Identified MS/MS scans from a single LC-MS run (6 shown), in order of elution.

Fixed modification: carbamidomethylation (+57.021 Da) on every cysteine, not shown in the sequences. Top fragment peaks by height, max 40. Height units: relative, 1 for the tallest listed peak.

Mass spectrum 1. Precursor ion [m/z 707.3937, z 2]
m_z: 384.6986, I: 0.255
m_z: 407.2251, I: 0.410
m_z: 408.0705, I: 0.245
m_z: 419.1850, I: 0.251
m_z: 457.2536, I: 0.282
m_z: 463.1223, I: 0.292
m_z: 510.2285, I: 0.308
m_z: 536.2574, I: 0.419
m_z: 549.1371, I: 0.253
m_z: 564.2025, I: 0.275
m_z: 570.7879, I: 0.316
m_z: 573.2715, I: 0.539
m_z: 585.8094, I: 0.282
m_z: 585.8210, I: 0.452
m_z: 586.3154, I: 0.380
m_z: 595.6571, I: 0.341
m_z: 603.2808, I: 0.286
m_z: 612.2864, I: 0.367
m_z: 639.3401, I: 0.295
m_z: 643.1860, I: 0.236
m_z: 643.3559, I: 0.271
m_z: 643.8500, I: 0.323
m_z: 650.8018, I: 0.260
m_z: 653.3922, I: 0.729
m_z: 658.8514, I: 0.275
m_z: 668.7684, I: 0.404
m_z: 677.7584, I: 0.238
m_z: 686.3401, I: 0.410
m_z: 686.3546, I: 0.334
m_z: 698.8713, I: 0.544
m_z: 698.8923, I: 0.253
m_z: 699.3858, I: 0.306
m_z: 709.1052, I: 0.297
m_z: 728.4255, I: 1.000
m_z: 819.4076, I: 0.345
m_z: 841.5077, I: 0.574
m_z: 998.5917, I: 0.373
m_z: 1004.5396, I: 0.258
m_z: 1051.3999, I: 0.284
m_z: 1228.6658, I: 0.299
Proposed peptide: KGCAGVITLNRPK
How sure: 90%
Formula: C60H108N20O17S
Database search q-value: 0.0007
Peak assignments: [(573.2715, "b6+"), (585.8210, "b11++"), (643.3559, "y12++"), (686.3546, "b7+"), (698.8923, "p-NH3++"), (728.4255, "y6+"), (841.5077, "y7+"), (1228.6658, "y11+")]

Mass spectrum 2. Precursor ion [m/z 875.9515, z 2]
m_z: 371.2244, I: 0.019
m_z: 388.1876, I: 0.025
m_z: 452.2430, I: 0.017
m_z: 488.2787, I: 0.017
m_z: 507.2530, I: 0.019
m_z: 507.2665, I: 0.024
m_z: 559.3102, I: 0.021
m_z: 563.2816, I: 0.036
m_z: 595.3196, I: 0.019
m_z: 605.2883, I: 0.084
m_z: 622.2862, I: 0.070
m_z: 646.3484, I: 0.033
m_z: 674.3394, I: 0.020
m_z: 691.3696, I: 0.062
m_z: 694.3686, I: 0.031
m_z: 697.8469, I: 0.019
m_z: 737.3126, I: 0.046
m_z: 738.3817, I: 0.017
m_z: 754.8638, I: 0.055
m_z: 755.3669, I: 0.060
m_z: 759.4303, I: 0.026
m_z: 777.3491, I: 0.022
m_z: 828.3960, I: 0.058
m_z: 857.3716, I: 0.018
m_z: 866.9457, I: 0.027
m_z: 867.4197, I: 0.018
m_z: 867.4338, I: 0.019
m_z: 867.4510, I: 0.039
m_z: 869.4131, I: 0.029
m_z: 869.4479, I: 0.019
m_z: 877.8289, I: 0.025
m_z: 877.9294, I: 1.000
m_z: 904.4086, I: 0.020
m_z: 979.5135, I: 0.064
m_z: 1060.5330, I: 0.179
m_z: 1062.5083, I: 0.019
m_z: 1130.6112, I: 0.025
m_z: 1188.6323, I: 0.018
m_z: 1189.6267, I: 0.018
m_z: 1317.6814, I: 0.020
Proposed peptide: YLSAQKPLLDDGQFR
How sure: 90%
Formula: C79H123N21O24
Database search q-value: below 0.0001
Peak assignments: [(507.2665, "y4+"), (563.2816, "b5+"), (622.2862, "y5+"), (674.3394, "b6-NH3+"), (691.3696, "b6+"), (694.3686, "y12++"), (737.3126, "y6+"), (866.9457, "p-H2O++"), (867.4510, "p-NH3++"), (1060.5330, "y9+"), (1188.6323, "y10+"), (1189.6267, "y10+ M+1")]

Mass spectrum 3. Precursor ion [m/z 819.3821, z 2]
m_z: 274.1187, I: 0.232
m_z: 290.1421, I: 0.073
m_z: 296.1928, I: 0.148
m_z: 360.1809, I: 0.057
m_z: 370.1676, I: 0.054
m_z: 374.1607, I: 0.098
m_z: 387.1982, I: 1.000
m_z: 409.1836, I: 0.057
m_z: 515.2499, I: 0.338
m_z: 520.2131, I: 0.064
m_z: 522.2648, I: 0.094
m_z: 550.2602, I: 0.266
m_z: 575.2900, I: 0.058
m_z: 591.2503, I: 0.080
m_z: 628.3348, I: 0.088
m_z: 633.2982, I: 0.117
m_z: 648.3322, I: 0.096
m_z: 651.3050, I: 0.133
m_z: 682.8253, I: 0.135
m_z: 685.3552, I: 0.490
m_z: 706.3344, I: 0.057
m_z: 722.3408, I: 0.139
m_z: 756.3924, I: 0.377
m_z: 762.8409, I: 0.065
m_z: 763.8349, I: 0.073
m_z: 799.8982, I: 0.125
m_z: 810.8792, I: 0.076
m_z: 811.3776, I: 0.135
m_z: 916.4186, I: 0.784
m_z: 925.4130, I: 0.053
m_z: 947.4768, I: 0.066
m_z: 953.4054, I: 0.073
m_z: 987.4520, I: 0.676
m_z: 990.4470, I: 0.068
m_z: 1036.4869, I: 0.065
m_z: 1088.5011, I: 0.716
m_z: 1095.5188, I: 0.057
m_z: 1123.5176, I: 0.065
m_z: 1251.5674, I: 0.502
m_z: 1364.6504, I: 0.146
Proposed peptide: LCLYTACAGIQPDR
How sure: 99%
Formula: C69H112N20O22S2
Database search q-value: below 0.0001
Peak assignments: [(274.1187, "b2+"), (290.1421, "y2+"), (370.1676, "y3-NH3+"), (387.1982, "y3+"), (515.2499, "y4+"), (522.2648, "a4+"), (550.2602, "b4+"), (628.3348, "y5+"), (633.2982, "b5-H2O+"), (651.3050, "b5+"), (682.8253, "y12++"), (685.3552, "y6+"), (722.3408, "b6+"), (756.3924, "y7+"), (762.8409, "y13++"), (810.8792, "p-NH3++"), (811.3776, "p-NH3++ M+1"), (916.4186, "y8+"), (925.4130, "a8+"), (953.4054, "b8+"), (987.4520, "y9+"), (1088.5011, "y10+"), (1095.5188, "a10+"), (1123.5176, "b10+"), (1251.5674, "b11+"), (1364.6504, "y12+")]

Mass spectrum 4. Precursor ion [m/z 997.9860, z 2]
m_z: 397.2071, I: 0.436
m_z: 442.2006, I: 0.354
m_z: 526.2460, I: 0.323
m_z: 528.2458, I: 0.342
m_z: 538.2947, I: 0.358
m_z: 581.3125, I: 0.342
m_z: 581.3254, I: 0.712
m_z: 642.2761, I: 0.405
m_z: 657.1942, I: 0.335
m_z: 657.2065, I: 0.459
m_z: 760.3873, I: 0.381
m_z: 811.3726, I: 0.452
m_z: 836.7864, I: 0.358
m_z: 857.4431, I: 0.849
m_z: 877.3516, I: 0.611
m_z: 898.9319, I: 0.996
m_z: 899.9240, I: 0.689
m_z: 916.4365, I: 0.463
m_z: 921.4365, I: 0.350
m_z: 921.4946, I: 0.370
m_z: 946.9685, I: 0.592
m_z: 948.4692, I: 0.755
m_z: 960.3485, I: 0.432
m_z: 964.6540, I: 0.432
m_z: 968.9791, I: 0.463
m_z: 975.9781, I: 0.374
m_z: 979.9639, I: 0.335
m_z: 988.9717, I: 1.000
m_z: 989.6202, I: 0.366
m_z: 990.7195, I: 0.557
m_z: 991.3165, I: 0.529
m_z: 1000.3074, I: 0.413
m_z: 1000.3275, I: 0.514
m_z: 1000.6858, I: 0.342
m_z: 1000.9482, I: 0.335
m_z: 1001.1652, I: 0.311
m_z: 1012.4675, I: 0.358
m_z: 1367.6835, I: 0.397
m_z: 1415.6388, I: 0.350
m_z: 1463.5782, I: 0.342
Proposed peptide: TPPTLAQFQEQIDSYEK
How sure: 85%
Could also be: something unlisted (15%)
Formula: C89H135N21O31
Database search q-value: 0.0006
Peak assignments: [(397.2071, "b4+"), (526.2460, "y4+"), (581.3254, "b6+"), (898.9319, "y15++"), (988.9717, "p-H2O++")]

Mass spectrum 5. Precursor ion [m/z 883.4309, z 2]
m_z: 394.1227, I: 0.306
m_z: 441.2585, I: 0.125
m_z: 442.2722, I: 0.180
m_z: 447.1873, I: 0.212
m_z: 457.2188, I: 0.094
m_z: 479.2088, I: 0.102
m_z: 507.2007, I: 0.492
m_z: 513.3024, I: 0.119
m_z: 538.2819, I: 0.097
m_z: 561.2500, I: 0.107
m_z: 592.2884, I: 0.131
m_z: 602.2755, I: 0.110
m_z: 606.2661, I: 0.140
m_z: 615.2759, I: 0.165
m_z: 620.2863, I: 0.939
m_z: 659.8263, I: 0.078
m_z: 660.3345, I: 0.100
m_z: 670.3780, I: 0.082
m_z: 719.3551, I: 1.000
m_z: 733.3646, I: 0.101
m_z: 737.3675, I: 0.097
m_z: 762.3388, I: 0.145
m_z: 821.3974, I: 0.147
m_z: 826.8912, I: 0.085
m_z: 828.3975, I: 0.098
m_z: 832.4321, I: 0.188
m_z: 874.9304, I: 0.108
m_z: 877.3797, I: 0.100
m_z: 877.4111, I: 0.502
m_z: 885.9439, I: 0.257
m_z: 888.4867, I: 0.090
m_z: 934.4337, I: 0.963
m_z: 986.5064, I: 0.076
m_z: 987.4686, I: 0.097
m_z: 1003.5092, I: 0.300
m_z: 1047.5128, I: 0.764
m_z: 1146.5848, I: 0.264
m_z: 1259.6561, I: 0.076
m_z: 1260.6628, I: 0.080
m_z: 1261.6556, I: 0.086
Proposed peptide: DYDLLVIGGGSGGLACAK
How sure: 90%
Formula: C76H124N20O26S
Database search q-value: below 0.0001
Peak assignments: [(394.1227, "b3+"), (479.2088, "a4+"), (507.2007, "b4+"), (592.2884, "a5+"), (602.2755, "b5-H2O+"), (620.2863, "b5+"), (719.3551, "b6+"), (832.4321, "b7+"), (874.9304, "p-NH3++"), (877.4111, "y10+"), (934.4337, "y11+"), (1003.5092, "b10+"), (1047.5128, "y12+"), (1146.5848, "y13+"), (1259.6561, "y14+"), (1260.6628, "y14+ M+1"), (1261.6556, "y14+ M+2")]

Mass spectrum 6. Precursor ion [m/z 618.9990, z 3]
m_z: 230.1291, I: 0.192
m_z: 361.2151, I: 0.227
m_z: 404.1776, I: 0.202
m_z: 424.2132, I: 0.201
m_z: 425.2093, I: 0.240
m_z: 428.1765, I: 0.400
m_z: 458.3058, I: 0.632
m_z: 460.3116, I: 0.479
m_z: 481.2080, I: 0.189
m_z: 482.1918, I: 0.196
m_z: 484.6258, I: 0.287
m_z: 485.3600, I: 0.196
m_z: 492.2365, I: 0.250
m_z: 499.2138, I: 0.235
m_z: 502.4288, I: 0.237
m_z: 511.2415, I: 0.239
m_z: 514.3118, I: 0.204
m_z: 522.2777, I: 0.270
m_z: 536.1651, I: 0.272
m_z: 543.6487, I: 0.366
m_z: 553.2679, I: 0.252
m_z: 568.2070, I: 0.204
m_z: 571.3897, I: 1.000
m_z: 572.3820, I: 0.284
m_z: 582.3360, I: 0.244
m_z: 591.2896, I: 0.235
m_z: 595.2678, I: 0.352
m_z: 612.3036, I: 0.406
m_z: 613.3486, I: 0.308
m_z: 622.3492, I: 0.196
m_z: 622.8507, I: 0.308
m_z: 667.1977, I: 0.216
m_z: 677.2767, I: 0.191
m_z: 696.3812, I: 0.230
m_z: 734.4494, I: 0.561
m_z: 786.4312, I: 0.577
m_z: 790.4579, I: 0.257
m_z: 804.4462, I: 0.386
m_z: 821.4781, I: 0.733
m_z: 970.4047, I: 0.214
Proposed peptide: AANNGALPPDLSYIVLAR
How sure: 90%
Formula: C83H135N23O25
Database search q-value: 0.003
Peak assignments: [(458.3058, "y4+"), (481.2080, "b6-H2O+"), (482.1918, "b6-NH3+"), (571.3897, "y5+"), (612.3036, "b7+"), (613.3486, "y11-H2O++"), (622.3492, "y11++"), (734.4494, "y6+"), (804.4462, "y7-NH3+"), (821.4781, "y7+")]

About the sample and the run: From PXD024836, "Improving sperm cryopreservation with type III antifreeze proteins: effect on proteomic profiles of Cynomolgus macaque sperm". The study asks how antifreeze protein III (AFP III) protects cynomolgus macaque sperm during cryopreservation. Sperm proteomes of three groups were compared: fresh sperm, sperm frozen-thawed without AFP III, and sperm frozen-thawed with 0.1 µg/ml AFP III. The sample: organism: Macaca fascicularis; material: sperm. The digest was prepared with trypsin. Instrument | timsTOF Pro.